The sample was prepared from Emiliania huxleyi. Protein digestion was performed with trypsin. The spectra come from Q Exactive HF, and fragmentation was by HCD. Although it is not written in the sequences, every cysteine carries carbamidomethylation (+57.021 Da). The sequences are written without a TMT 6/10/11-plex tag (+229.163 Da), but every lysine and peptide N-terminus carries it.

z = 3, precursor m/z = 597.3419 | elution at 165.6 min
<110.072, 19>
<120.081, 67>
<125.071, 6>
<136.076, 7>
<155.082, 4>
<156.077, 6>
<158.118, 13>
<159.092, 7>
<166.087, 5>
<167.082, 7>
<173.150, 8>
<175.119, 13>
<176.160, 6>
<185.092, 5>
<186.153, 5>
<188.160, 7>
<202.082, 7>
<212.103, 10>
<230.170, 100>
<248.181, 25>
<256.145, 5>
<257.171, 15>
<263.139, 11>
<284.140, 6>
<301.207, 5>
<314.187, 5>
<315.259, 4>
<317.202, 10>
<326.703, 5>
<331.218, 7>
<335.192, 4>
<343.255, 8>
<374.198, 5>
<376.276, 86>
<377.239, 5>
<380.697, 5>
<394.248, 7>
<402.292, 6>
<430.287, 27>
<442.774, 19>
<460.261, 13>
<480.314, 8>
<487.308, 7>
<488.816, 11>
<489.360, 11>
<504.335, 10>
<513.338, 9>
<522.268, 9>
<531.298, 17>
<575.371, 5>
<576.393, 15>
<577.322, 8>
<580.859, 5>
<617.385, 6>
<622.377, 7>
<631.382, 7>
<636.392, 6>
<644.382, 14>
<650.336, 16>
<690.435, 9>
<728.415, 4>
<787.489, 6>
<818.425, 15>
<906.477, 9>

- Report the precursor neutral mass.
  A neutral mass of 1789.004 Da follows from (m/z − 1.00728) × 3.

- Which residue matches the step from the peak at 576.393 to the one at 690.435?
  Measured gap 114.042 versus residue mass 114.043: a match to asparagine (N).

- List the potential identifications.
  1) TEALFDPPNSLK (0.99)

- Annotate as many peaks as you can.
    230.170 tag ion
  376.276 y1
  120.081 imm(F)
  442.774 y6(2+)
  531.298 b3
  576.393 y3
  644.382 b4
  460.261 b2
  489.360 y2
  906.477 b6
  690.435 y4
  331.218 b1
  394.248 y5(2+)
  787.489 y5